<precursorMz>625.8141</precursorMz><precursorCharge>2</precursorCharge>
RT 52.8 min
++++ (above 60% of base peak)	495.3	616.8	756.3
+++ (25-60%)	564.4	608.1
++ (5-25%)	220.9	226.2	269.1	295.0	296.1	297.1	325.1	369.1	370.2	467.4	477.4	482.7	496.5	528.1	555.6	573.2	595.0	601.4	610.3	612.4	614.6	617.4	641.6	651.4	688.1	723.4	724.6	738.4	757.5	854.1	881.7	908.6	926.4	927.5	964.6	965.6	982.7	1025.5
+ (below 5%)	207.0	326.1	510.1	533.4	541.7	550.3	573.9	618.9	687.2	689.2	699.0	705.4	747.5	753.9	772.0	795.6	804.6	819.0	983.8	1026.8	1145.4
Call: GPAVGIDLGTTYS
Posterior probability: 0.99
Precursor mass error: -4.3 ppm; Share of listed intensity explained: 53%; Bonds covered: 7 of 12; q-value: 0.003; Protein match: Heat shock cognate 71 kDa protein (HSPA8, P11142); Location: 4-16; Species: Homo sapiens; Termini: one end was not made by the enzyme; Stretches of unproven order: G1-A3, G5-I6, G9-T10, Y12-S13
Peak identities: 226.2 [b3], 269.1 [y2], 297.1 [a4], 325.1 [b4], 370.2 [y3], 477.4 [b6-18], 495.3 [b6], 510.1 [y5-18], 528.1 [y5], 610.3 [b7], 616.8 [prec-18^2], 705.4 [b8-18], 723.4 [b8], 756.3 [y7], 757.5 [y7 iso1], 926.4 [y9], 927.5 [y9 iso1], 964.6 [b11-18], 965.6 [b11-18 iso1], 1025.5 [y10]

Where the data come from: Origin (species): Homo sapiens. The proteins had been digested by trypsin. Acquired on LTQ Orbitrap Velos with CID. Expect fragment mass errors of up to 0.5 m/z.